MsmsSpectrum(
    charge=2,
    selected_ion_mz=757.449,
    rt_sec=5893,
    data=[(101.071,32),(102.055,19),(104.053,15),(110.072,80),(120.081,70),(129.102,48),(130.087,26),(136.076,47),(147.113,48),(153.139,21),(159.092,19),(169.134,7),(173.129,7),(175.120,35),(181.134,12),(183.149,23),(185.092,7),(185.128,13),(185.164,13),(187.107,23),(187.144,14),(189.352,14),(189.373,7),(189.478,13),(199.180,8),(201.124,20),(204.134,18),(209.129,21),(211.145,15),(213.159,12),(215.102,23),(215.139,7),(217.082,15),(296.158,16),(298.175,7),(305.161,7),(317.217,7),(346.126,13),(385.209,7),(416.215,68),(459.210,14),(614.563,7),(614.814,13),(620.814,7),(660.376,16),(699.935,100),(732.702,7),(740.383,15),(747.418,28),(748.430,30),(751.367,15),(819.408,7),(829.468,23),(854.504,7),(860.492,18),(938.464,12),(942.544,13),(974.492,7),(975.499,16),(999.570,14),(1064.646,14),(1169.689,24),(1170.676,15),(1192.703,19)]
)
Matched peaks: 175.12 = y1, 660.38 = y5, 747.42 = y6, 860.49 = y7, 699.94 = y12++, 215.10 = b2, 385.21 = b4, 854.50 = b8, 1064.65 = b10, 1192.70 = b11, 305.16 = y2-NH3, 999.57 = y8-NH3, 1169.69 = y10-NH3, 187.11 = a2, 748.43 = parent-H2O++, 298.18 = internal-ISP, 101.07 = Q immonium, 120.08 = F immonium
ID: DVIGLRISPLQFR (prob. 99%)
PTMs: none
Protein match: Coatomer subunit alpha (Copa, Q8CIE6)
Taxon: Mus musculus
Observed mass: 1512.883 Da
Residues the ladder does not order: I3-G4, L5-R6, P9-L10

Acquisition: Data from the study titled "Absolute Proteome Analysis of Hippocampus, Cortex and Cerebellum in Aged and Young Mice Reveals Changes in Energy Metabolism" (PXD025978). Taxon: Mus musculus. Experimental condition: strain: C57BL/10J; extract: SDS lysate, MED FASP LysC and trypsin digest. Digestion was done with trypsin. Setup: Q Exactive HF, HCD.